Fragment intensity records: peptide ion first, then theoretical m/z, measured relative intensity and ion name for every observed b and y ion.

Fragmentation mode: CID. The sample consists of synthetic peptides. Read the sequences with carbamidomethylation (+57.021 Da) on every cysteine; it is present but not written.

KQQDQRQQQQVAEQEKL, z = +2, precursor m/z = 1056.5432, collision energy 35
389.239	10	y3
500.246	460	b4
517.298	80	y4
628.305	50	b5
646.341	90	y5
648.824	30	b10^2
698.358	60	b11^2
717.378	250	y6
733.877	70	b12^2
784.406	110	b6
798.398	170	b13^2
806.924	110	y13^2
816.446	120	y7
862.427	250	b14^2
864.437	20	y14^2
912.465	150	b7
926.948	679	b15^2
928.466	160	y15^2
944.505	50	y8
990.996	999	b16^2
992.496	220	y16^2
1040.523	140	b8
1072.563	20	y9
1168.582	210	b9
1200.622	40	y10
1296.640	190	b10
1328.680	30	y11
1395.709	450	b11
1466.746	260	b12
1484.782	60	y12
1595.788	569	b13
1612.840	480	y13
1723.847	30	b14
1727.867	30	y14
1852.890	30	b15
1855.926	10	y15

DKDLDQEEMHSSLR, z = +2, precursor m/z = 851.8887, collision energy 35
244.129	10	b2
288.203	20	y2
359.156	100	b3
375.235	100	y3
422.688	20	b7^2
462.267	240	y4
472.240	110	b4
487.209	20	b8^2
494.729	10	y8^2
552.729	20	b9^2
558.759	40	y9^2
587.267	350	b5
599.326	380	y5
616.272	50	y10^2
664.775	30	b11^2
672.814	200	y11^2
715.326	60	b6
730.366	649	y6
764.833	20	b13^2
794.375	999	y13^2
844.368	40	b7
859.409	280	y7
973.411	90	b8
988.452	290	y8
1104.451	110	b9
1116.510	849	y9
1231.537	370	y10
1241.510	180	b10
1328.542	100	b11
1344.621	230	y11
1415.574	10	b12
1459.648	100	y12
1528.658	80	b13

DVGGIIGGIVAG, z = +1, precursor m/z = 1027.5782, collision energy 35
442.230	20	b5
473.272	20	y6
555.314	60	b6
586.356	40	y7
612.335	40	b7
669.357	100	b8
782.441	539	b9
813.483	40	y10
881.509	659	b10
952.546	999	b11